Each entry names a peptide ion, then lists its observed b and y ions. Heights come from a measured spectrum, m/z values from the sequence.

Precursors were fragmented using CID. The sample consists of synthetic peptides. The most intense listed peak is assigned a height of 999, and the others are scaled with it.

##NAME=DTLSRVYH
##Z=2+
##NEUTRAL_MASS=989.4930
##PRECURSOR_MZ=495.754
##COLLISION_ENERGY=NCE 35
peak_mz,Rel. Int.,label
156.077,360,y1
217.082,80,b2
319.140,170,y2
330.166,10,b3
331.174,40,y5^2+
387.716,310,y6^2+
417.198,20,b4
418.208,60,y3
438.240,500,y7^2+
573.299,120,b5
574.310,120,y4
661.342,519,y5
672.367,260,b6
774.426,270,y6
835.431,999,b7

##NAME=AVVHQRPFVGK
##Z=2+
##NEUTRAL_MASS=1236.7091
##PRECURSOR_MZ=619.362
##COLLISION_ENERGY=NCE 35
peak_mz,Rel. Int.,label
204.134,74,y2
303.203,185,y3
346.204,74,b6^2+
407.240,185,b4
416.245,74,y7^2+
468.264,185,b8^2+
484.775,925,y8^2+
517.798,407,b9^2+
534.309,999,y9^2+
535.299,222,b5
546.309,333,b10^2+
547.324,370,y5
583.843,148,y10^2+
691.400,407,b6
703.425,407,y6
831.484,629,y7
935.521,444,b8
968.542,370,y8
1034.589,259,b9
1067.611,74,y9
1091.611,111,b10

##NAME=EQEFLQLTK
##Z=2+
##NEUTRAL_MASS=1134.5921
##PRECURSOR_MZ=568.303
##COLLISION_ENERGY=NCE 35
peak_mz,Rel. Int.,label
248.160,180,y2
258.108,30,b2
361.245,370,y3
387.151,10,b3
439.753,30,y7^2+
489.303,999,y4
602.387,729,y5
647.304,20,b5
749.456,320,y6
775.362,10,b6
878.498,260,y7
888.446,20,b7
989.494,30,b8

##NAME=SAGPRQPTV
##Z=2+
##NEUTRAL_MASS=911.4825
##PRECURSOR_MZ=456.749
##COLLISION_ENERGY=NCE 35
peak_mz,Rel. Int.,label
159.076,40,b2
216.098,40,b3
219.134,10,y2
299.159,10,b6^2+
316.187,190,y3
347.685,50,b7^2+
349.203,100,y6^2+
377.714,999,y7^2+
398.209,729,b8^2+
413.233,30,y8^2+
444.245,20,y4
469.252,40,b5
597.310,270,b6
697.399,90,y6
754.421,140,y7
795.411,70,b8

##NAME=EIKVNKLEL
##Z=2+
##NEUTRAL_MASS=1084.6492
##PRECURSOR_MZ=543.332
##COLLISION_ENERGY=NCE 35
peak_mz,Rel. Int.,label
243.134,388,b2
261.145,104,y2
356.721,164,b6^2+
371.229,60,b3
374.229,45,y3
413.263,75,b7^2+
422.269,656,y7^2+
470.297,89,b4
477.785,820,b8^2+
478.811,999,y8^2+
502.324,104,y4
584.340,119,b5
616.366,224,y5
712.435,224,b6
715.435,313,y6
825.519,164,b7
843.530,194,y7
954.562,45,b8

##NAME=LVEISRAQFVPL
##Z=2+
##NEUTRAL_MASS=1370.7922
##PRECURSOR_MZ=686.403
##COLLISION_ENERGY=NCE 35
peak_mz,Rel. Int.,label
229.155,390,y2
328.223,30,y3
342.202,10,b3
455.286,20,b4
515.806,30,y9^2+
522.795,80,b9^2+
572.330,170,b10^2+
580.327,50,y10^2+
603.350,10,y5
620.856,60,b11^2+
629.861,180,y11^2+
769.457,10,b7
897.515,20,b8
917.520,20,y8
1030.604,20,y9
1044.584,70,b9
1143.652,999,b10
1159.647,10,y10
1258.715,20,y11

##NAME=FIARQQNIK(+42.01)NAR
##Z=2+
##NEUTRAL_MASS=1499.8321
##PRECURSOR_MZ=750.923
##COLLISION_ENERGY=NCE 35
peak_mz,Rel. Int.,label
246.156,100,y2
261.160,60,b2
332.197,30,b3
360.199,190,y3
379.219,50,y6^2+
429.733,20,b7^2+
443.249,20,y7^2+
486.275,20,b8^2+
488.298,360,b4
507.278,260,y8^2+
530.305,180,y4
571.327,30,b9^2+
585.329,999,y9^2+
616.357,30,b5
620.847,130,y10^2+
628.349,90,b10^2+
643.389,110,y5
663.867,30,b11^2+
677.389,120,y11^2+
744.415,100,b6
757.432,100,y6
858.458,80,b7
885.490,170,y7
971.542,200,b8
1013.549,330,y8
1141.648,210,b9
1255.691,90,b10
1326.728,140,b11
1353.771,20,y11

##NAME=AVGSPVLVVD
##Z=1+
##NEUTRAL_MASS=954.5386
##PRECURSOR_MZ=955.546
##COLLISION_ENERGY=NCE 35
peak_mz,Rel. Int.,label
412.219,10,b5
445.266,10,y4
511.287,70,b6
624.372,320,b7
641.387,200,y6
723.440,999,b8
728.419,40,y7
785.440,90,y8
822.508,799,b9
884.509,60,y9

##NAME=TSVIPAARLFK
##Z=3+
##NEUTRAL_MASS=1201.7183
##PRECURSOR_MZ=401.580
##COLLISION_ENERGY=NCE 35
peak_mz,Rel. Int.,label
189.087,172,b2
288.155,30,b3
458.292,323,y8^2+
507.827,999,y9^2+
551.343,202,y10^2+
634.404,30,y5
705.441,10,y6
802.493,20,y7